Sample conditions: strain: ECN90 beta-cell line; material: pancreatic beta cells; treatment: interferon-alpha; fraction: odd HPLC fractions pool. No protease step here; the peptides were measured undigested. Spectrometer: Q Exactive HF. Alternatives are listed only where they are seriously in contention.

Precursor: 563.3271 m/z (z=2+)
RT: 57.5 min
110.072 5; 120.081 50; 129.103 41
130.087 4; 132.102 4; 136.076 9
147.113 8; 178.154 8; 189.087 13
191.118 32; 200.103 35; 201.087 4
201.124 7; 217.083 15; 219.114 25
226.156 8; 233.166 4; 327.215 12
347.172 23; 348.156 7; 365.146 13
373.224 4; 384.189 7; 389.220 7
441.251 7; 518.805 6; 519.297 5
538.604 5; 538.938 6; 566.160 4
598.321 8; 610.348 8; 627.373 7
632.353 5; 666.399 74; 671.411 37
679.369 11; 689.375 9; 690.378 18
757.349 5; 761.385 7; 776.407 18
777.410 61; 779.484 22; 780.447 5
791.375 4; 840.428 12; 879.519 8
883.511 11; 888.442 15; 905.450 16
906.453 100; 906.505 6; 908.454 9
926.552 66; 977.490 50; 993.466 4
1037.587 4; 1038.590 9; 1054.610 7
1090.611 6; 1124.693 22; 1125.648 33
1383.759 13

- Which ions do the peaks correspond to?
  147.113 is y(1) +K; 441.251 is y(3) +FF; 666.399 is y(5) +PK; 779.484 is y(6) +I; 926.552 is y(7) +F; 1054.610 is y(8) +Q; 200.103 is b(2) +AQ; 347.172 is b(3) +F; 129.103 is y(1)-H2O; 130.087 is y(1)-NH3; 1037.587 is y(8)-NH3; 519.297 is y(8)-NH3++; 1125.648 is parent; 373.224 is int. PKF; 389.220 is int. QFI; 120.081 is immonium F

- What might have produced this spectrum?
  AQFIPKFFK
Assignment confidence: 0.99
Alternatives: none
Likely interfering peptide: FAESGWRSAL [z=2] - 132.102 is y(1); 219.114 is b(2); 348.156 is b(3); 632.353 is y(5); 689.375 is y(6); 776.407 is y(7); 905.450 is y(8)